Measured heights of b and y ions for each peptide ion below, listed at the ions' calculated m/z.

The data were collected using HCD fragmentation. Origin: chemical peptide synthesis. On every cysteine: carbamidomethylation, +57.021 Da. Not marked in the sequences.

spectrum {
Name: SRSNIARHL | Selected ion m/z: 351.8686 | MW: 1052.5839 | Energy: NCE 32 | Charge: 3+
m/z (Th)	Rel. Int.	assignment
132.102	105	y1
223.111	12	b4²⁺
244.140	162	b2
248.653	21	y4²⁺
269.161	190	y2
305.195	13	y5²⁺
315.172	6	b6²⁺
331.172	153	b3
393.222	379	b7²⁺
405.733	6	y7²⁺
425.262	186	y3
445.215	999	b4
461.752	41	b8²⁺
483.783	9	y8²⁺
496.299	659	y4
558.299	110	b5
609.383	58	y5
629.337	98	b6
785.438	62	b7
}

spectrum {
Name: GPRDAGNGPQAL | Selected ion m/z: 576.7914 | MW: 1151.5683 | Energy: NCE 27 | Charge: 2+
m/z (Th)	Rel. Int.	assignment
132.102	78	y1
155.081	18	b2
203.139	272	y2
311.183	60	b3
331.198	20	y3
363.170	30	b8²⁺
411.696	515	b9²⁺
426.210	67	b4
428.250	207	y4
475.726	946	b10²⁺
485.272	113	y5
497.247	244	b5
511.244	999	b11²⁺
554.268	121	b6
599.315	17	y6
656.336	27	y7
668.311	461	b7
725.333	618	b8
822.385	47	b9
950.444	383	b10
1021.481	83	b11
}

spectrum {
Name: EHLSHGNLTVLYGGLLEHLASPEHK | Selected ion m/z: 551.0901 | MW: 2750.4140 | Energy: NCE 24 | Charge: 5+
m/z (Th)	Rel. Int.	assignment
147.113	20	y1
267.109	23	b2
284.172	45	y2
299.153	7	y5²⁺
330.498	7	b9³⁺
380.193	11	b3
387.540	7	y10³⁺
388.178	12	b7²⁺
401.216	11	b11³⁺
425.235	25	y11³⁺
444.242	15	y12³⁺
444.720	48	b8²⁺
455.570	19	b12³⁺
459.743	32	y8²⁺
463.249	76	y13³⁺
467.225	4	b4
474.577	20	b13³⁺
493.584	7	b14³⁺
495.244	299	b9²⁺
510.267	52	y4
517.604	183	y14³⁺
524.265	67	y9²⁺
531.279	32	b15³⁺
544.778	592	b10²⁺
555.298	30	y15³⁺
580.807	240	y10²⁺
588.321	9	y16³⁺
597.299	44	y5
601.320	418	b11²⁺
637.349	72	y11²⁺
665.859	234	y12²⁺
668.336	58	y6
682.852	34	b12²⁺
694.370	999	y13²⁺
695.369	331	b19³⁺
711.362	24	b13²⁺
739.873	35	b14²⁺
775.348	6	b7
775.902	603	y14²⁺
781.420	39	y7
796.415	5	b15²⁺
832.444	51	y15²⁺
881.978	5	y16²⁺
888.432	9	b8
918.479	30	y8
989.480	25	b9
1047.522	23	y9
1088.548	50	b10
1160.606	6	y10
1201.632	5	b11
}

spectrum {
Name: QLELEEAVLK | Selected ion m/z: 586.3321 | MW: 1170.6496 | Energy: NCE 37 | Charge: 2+
m/z (Th)	Rel. Int.	assignment
147.113	700	y1
242.150	198	b2
260.197	999	y2
359.265	321	y3
371.193	127	b3
430.302	425	y4
484.277	7	b4
559.345	472	y5
613.319	12	b5
688.388	687	y6
742.362	6	b6
801.472	450	y7
813.399	11	b7
930.514	355	y8
1025.551	10	b9
1043.598	55	y9
}

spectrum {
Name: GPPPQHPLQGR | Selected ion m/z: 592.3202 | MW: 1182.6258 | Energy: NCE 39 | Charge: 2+
m/z (Th)	Rel. Int.	assignment
155.081	732	b2
175.119	90	y1
232.140	36	y2
252.134	112	b3
349.187	12	b4
354.201	46	y6²⁺
360.199	29	y3
466.757	116	y8²⁺
473.283	14	y4
477.246	10	b5
515.283	286	y9²⁺
563.809	36	y10²⁺
570.336	518	y5
614.305	40	b6
707.395	217	y6
835.453	80	y7
932.506	799	y8
1029.559	999	y9
}

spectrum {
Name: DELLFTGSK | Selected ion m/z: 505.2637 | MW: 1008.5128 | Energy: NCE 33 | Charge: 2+
m/z (Th)	Rel. Int.	assignment
147.113	112	y1
234.145	73	y2
245.077	999	b2
291.166	194	y3
326.687	10	y6²⁺
358.161	217	b3
383.229	19	y7²⁺
392.214	320	y4
471.245	15	b4
539.282	638	y5
652.366	664	y6
765.451	516	y7
894.493	8	y8
}